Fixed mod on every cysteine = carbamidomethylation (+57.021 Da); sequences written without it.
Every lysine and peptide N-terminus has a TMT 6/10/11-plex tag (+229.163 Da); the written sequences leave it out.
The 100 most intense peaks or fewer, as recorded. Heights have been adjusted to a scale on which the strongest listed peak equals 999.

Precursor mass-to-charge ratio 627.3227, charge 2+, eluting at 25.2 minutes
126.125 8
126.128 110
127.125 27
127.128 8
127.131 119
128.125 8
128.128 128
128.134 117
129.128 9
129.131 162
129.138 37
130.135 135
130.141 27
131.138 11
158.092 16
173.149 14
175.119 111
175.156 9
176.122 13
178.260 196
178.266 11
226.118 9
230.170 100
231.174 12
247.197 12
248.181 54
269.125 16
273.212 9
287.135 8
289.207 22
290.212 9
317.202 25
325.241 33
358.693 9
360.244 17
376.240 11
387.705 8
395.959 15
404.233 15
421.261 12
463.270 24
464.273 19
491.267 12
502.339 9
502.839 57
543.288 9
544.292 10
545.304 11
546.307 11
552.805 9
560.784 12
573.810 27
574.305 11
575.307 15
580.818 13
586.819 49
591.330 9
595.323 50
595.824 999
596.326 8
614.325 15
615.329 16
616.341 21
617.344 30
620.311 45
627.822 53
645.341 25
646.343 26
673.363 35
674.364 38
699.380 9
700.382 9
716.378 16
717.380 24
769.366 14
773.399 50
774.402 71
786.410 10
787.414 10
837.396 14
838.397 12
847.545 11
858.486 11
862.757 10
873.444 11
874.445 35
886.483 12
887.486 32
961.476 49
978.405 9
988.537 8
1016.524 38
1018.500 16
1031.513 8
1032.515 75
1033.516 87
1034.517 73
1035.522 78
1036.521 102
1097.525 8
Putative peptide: SSSM(ox)AAGLER
Probability: 90%
Mods: oxidation on M4
Chemical formula: C47[13C]4H89N14[15N]O19S
Precursor error: +1.9 ppm
Intensity explained: 36%
Cleavages seen: 7 of 9
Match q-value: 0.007
Order not shown by the fragments: A6-G7, L8-E9
Peak labels:
tag reporter	126.125
tag reporter	126.128
tag reporter	127.125
tag reporter	127.128
tag reporter	127.131
tag reporter	128.125
tag reporter	128.128
tag reporter	128.134
tag reporter	129.128
tag reporter	129.131
tag reporter	129.138
tag reporter	130.135
tag reporter	130.141
tag reporter	131.138
y1-NH3	158.092
y1	175.119
y1 13C	176.122
cleaved tag	230.170
cleaved tag 13C	231.174
y2-NH3	287.135
a1	289.207
a1 13C	290.212
b1	317.202
a2	376.240
b2	404.233
a3	463.270
b3	491.267
y5	545.304
b4-CH4SO	574.305
precursor-CH4SO^2	595.323
y6	616.341
b5-CH4SO	645.341
y7-CH4SO	699.380
b6-CH4SO	716.378
b7-CH4SO	773.399
y8-CH4SO	786.410
y8-CH4SO 13C	787.414
b7	837.396
b7 13C	838.397
y9-CH4SO	873.444
b8-CH4SO	886.483

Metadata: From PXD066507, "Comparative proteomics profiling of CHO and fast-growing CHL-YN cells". The biological source of the sample is Cricetulus griseus. Conditions of this sample: tmt channels: CHO-K1-IgG cells, CHL-YN-IgG cells, lung tissue (triplicates); fraction: 12. Proteins were proteolysed with trypsin. Instrument = Orbitrap Fusion Lumos; fragmentation = HCD.